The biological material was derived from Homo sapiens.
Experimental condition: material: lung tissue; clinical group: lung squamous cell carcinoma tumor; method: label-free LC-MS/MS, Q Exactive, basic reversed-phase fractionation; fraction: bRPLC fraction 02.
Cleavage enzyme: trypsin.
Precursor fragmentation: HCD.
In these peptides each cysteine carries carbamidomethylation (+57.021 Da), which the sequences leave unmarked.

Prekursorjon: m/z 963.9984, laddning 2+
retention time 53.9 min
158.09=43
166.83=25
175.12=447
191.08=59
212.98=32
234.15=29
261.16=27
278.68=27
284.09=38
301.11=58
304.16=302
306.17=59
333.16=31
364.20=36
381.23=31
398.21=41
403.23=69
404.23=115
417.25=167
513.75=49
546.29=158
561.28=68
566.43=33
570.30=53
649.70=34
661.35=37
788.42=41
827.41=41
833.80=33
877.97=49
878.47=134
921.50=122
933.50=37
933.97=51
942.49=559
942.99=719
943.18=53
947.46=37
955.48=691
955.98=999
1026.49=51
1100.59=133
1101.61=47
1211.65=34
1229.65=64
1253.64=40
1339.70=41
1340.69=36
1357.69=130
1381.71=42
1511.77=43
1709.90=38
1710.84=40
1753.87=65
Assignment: [Carbamyl]-EQLRQEQALLEEIER
Conf.: 0.99
Modified residues: carbamylation on the N-terminus; Precursor error: +0.8 ppm; Measured neutral mass: 1925.982 Da; Residues the ladder does not order: L3-R4, Q7-A8, L10-E11
Explained peaks: [(158.09, "y1-17"), (175.12, "y1"), (284.09, "b2-17"), (301.11, "b2"), (304.16, "y2"), (417.25, "y3"), (513.75, "b8^2"), (546.29, "y4"), (561.28, "b9-18^2"), (570.30, "b4"), (788.42, "y6"), (827.41, "b6"), (877.97, "y14^2"), (955.48, "precursor-17^2"), (955.98, "precursor-17^2 13C"), (1026.49, "b8"), (1100.59, "y9"), (1211.65, "y10-18"), (1229.65, "y10"), (1339.70, "y11-18"), (1340.69, "y11-17"), (1357.69, "y11"), (1381.71, "b11")]